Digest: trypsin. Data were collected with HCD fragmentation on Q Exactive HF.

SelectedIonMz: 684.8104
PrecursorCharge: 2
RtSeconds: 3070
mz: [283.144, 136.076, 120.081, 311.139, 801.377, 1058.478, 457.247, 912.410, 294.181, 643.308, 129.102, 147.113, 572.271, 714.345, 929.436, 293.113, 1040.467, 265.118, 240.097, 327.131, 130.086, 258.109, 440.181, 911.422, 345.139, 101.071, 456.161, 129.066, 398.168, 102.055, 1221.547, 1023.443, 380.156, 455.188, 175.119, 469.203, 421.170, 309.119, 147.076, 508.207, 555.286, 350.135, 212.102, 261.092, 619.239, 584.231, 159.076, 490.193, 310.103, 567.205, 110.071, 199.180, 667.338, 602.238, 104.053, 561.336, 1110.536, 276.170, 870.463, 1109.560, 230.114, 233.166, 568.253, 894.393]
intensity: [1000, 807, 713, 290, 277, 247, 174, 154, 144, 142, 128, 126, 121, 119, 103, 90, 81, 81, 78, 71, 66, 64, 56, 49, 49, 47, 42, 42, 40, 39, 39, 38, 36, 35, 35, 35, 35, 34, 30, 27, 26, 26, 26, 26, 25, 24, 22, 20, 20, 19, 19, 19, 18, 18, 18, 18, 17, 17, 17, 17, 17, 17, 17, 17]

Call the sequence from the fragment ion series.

The precursor m/z of 684.8104 at charge 2+ translates to a neutral mass of 1367.606 Da.

y series, reading in from the C-terminus, initial value water plus a proton (19.018):
y1 147.113: +128.095 = K
y2 294.181: +147.068 = F
y3 457.247: +163.066 = Y
y4 572.271: +115.024 = D
y5 643.308: +71.037 = A
y6 714.345: +71.037 = A
y7 801.377: +87.032 = S
y8 929.436: +128.059 = Q
y9 1058.478: +129.042 = E
y10 1221.547: +163.069 = Y
Subtract the last y ion from the whole peptide (MH+): 147.07 = F

b-ion series, N-terminus onward, starting at 1.007 (a proton):
b2 311.139: +310.132 = a gap, perhaps F + Y
b3 440.181: +129.042 = E

The peptide FYEQSAADYFK is the match, with a theoretical mass of 1367.603 Da.

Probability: 0.99
Identified fragments:
101.071 → imm. Q
102.055 → imm. E
120.081 → imm. F
129.102 → y1-H2O
130.086 → y1-NH3
136.076 → imm. Y
147.113 → y1
159.076 → internal SA
212.102 → internal SAA-H2O
230.114 → internal SAA
240.097 → internal EQ-H2O
258.109 → internal EQ
265.118 → internal YE-CO
276.170 → y2-H2O
283.144 → a2
293.113 → internal YE
294.181 → y2
311.139 → b2
327.131 → internal EQS-H2O
345.139 → internal EQS
350.135 → internal ADY
421.170 → internal YEQ
440.181 → b3
457.247 → y3
508.207 → internal YEQS
572.271 → y4
643.308 → y5
714.345 → y6
801.377 → y7
911.422 → y8-H2O
912.410 → y8-NH3
929.436 → y8
1040.467 → y9-H2O
1058.478 → y9
1221.547 → y10